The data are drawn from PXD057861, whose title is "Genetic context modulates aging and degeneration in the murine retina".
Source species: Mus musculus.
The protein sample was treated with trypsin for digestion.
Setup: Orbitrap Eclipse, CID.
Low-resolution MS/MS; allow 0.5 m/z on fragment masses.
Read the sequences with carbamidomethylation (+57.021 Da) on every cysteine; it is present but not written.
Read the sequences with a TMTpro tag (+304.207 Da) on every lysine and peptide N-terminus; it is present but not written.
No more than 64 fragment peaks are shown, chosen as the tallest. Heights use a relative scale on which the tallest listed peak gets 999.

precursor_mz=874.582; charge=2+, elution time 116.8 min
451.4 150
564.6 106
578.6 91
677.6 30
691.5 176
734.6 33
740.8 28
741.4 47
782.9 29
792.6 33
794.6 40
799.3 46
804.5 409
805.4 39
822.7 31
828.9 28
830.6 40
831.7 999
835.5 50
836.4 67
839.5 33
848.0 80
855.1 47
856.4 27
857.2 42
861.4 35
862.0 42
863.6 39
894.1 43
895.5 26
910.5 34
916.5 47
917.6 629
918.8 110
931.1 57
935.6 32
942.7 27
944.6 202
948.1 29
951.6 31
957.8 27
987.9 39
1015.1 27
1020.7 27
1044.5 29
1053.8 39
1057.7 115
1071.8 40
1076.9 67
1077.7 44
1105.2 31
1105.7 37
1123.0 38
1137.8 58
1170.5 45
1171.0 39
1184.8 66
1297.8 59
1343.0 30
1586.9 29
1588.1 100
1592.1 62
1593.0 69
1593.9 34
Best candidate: TTALLLPGIIK
Assignment confidence: very strong
PTMs: only the fixed ones
Matched intensity: 63%
Backbone bonds with an ion: 9 of 10
Ions assigned: 451.4 (y1), 564.6 (y2), 578.6 (b3), 677.6 (y3), 691.5 (b4), 734.6 (y4), 804.5 (b5), 805.4 (b5 isotope), 831.7 (y5), 917.6 (b6), 918.8 (b6 isotope), 944.6 (y6), 1053.8 (b8-H2O), 1057.7 (y7), 1071.8 (b8), 1184.8 (b9), 1297.8 (b10), 1343.0 (y10)